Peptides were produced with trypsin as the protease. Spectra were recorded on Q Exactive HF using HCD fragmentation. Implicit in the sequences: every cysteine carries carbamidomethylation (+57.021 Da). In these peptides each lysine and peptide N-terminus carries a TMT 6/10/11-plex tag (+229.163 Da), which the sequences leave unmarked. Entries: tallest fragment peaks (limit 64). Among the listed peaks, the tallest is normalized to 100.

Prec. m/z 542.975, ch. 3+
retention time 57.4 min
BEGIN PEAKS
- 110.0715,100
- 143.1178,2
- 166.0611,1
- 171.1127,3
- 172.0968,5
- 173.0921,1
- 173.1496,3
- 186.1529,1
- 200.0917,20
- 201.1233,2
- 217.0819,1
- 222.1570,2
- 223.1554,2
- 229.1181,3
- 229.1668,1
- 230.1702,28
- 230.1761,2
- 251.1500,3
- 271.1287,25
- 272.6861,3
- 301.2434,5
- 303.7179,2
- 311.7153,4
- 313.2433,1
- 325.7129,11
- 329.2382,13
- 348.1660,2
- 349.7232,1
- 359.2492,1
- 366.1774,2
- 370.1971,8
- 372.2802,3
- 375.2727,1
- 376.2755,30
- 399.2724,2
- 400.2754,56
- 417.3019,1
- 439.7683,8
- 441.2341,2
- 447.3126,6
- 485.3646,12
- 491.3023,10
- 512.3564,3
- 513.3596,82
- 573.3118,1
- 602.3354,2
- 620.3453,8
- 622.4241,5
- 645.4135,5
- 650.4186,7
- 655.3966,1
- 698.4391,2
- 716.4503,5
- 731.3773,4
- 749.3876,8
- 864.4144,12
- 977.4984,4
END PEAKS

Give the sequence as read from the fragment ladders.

The neutral mass calculated from the precursor m/z 542.975 and charge 3+ is 1625.903 Da.

We read the y series from the C-terminus, starting from water plus a proton (19.018):
y1 376.2755: +357.2577 = K(+229.16)
y2 491.3023: +115.0268 = D
y3 620.3453: +129.0430 = E
y4 749.3876: +129.0423 = E
y5 864.4144: +115.0268 = D
y6 977.4984: +113.0840 = L/I
Interval from the last y ion to the full peptide (MH+): 649.41 = a gap (residues unknown)

Take a proton (1.007) as the start and read the b series from the N-terminus:
b1 329.2382: +328.2309 = V with the terminal +229.16
b2 400.2754: +71.0372 = A
b3 513.3596: +113.0842 = L/I
b4 650.4186: +137.0590 = H

This spectrum was matched to VALHLDEEDK, which has a computed mass of 1625.903 Da. Caveat: nothing in these steps tells L from I.

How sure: firm
Fragment ions: 110.0715 [Imm-H]; 201.1233 [internal LD-CO]; 223.1554 [internal LH-CO]; 229.1181 [internal LD]; 230.1702 [tag ion]; 251.1500 [internal LH]; 301.2434 [a1]; 325.7129 [b4^2]; 329.2382 [b1]; 359.2492 [y1-NH3]; 366.1774 [internal HLD]; 372.2802 [a2]; 376.2755 [y1]; 400.2754 [b2]; 439.7683 [b6^2]; 485.3646 [a3]; 491.3023 [y2]; 513.3596 [b3]; 602.3354 [y3-H2O]; 620.3453 [y3]; 622.4241 [a4]; 650.4186 [b4]; 731.3773 [y4-H2O]; 749.3876 [y4]; 864.4144 [y5]; 977.4984 [y6]